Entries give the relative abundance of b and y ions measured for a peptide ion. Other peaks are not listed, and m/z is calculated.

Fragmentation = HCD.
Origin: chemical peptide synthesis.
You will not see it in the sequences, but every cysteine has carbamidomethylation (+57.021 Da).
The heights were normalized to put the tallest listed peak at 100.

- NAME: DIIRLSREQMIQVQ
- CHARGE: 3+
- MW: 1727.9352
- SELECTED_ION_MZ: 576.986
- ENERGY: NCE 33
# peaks
[147.076:58] <y1>,[229.118:5] <b2>,[246.145:15] <y2>,[492.285:2] <b8(2+)>,[556.315:10] <b9(2+)>,[621.835:23] <b10(2+)>
[678.377:34] <b11(2+)>,[742.406:100] <b12(2+)>,[791.940:17] <b13(2+)>

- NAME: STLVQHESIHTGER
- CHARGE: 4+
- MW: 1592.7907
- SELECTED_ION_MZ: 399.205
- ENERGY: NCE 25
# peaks
[175.119:4] <y1>,[189.087:20] <b2>,[231.619:2] <y4(2+)>,[300.148:11] <y5(2+)>,[355.841:6] <y9(3+)>,[356.690:1] <y6(2+)>
[361.183:9] <y3>,[398.527:10] <y10(3+)>,[400.206:5] <y7(2+)>,[431.550:44] <y11(3+)>,[462.231:27] <y4>,[464.728:10] <y8(2+)>
[469.244:100] <y12(3+)>,[502.927:20] <y13(3+)>,[533.257:47] <y9(2+)>,[597.286:19] <y10(2+)>,[599.290:10] <y5>,[646.821:20] <y11(2+)>
[703.363:1] <y12(2+)>,[712.374:2] <y6>,[799.406:7] <y7>,[928.448:6] <y8>,[1065.507:1] <y9>

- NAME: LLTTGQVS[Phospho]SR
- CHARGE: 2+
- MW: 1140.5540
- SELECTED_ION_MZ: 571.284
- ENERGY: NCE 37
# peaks
[175.119:20] <y1>,[227.175:100] <b2>,[262.151:49] <y2>,[328.223:15] <b3>,[407.676:2] <y7(2+)>,[429.149:11] <y3>
[528.218:4] <y4>,[713.298:23] <y6>,[814.345:13] <y7>,[915.393:14] <y8>

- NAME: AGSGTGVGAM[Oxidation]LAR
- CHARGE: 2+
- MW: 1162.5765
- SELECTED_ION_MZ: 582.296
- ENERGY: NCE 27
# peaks
[129.066:3] <b2>,[175.119:7] <y1>,[216.098:6] <b3>,[246.156:6] <y2>,[273.119:4] <b4>,[359.240:5] <y3>
[367.205:1] <y7(2+)>,[374.167:7] <b5>,[395.716:2] <y8(2+)>,[431.188:3] <b6>,[446.239:5] <y9(2+)>,[474.750:4] <y10(2+)>
[506.276:8] <y4>,[518.266:5] <y11(2+)>,[530.257:7] <b7>,[546.777:5] <y12(2+)>,[577.313:11] <y5>,[634.334:100] <y6>
[733.403:20] <y7>,[790.424:54] <y8>,[891.472:15] <y9>,[948.493:9] <y10>,[1035.525:2] <y11>